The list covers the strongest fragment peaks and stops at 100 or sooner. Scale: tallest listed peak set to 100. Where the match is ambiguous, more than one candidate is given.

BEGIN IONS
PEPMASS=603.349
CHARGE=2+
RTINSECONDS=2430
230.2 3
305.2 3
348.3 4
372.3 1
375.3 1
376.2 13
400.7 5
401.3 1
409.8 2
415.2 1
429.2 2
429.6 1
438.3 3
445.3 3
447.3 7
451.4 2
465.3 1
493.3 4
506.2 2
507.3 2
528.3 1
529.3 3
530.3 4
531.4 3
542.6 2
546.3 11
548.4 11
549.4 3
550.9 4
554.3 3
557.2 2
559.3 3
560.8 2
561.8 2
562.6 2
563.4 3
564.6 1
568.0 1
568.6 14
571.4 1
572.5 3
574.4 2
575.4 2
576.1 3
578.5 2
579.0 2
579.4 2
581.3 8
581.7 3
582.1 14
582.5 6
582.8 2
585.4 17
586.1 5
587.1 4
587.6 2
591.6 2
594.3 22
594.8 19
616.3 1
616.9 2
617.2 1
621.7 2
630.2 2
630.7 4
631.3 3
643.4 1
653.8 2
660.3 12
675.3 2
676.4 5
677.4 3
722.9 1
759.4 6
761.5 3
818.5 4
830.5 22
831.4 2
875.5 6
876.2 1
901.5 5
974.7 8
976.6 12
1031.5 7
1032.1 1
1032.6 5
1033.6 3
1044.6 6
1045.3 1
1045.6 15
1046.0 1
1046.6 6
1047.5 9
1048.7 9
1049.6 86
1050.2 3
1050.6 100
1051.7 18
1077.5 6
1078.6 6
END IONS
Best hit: [TMTpro]-AAVNTGGVGR
Confidence: 99%
Elemental formula: C44[13C]7H89N15[15N]2O16 | Calculated mass: 1204.6849 Da | Matched intensity: 20% | Cleavages seen: 7 of 9 | Organism: Streptomyces formicae | Peptide ends: one end was not made by the enzyme
Matched peaks:
y(5)	445.3
y(8)	759.4
y(9)	830.5
b(1)	376.2
b(2)	447.3
b(5)	761.5
b(6)	818.5
b(7)	875.5
b(8)	974.7
b(9)	1031.5
b(2)-H2O	429.2
a(1)	348.3
b(3) or y(6)	546.3
y(7) or b(4)	660.3
prec-H2O^2	594.3
y(9) iso1	831.4

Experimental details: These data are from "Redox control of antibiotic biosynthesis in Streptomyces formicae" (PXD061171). Sample source (organism): Streptomyces formicae. Sample details: material: whole-cell biomass; medium: SFM agar; time: 5 days growth. The digesting enzyme was trypsin. Setup: Orbitrap Eclipse, CID. MS2 resolution: low (0.5 m/z tolerance).